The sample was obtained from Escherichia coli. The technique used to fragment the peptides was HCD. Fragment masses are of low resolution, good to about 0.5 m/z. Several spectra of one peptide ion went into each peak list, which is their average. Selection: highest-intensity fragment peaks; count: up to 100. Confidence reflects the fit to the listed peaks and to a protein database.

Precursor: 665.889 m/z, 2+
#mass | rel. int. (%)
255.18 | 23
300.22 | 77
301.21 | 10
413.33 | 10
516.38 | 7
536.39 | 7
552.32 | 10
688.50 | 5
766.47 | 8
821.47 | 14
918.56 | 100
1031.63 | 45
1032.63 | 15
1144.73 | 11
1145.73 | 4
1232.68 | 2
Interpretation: WLLPDPIETL[Label:13C(6)]K (fairly confident, 90%)
Mods: a heavy SILAC label on L10 | Molecular formula: C58[13C]6H101N13O17 | Backbone bonds with an ion: 4 of 10 | From protein: Thiazole synthase (thiG, P30139) | Residues: 104-114 | Species: Escherichia coli | Order taken from the database: D5-K11
What each peak is:
ion	m/z
y8	918.56
b2	300.22
y9	1031.63
y9+i	1032.63
y7	821.47
y10	1144.73
b3	413.33
y9²⁺	516.38
y6-H2O	688.50
y10+i	1145.73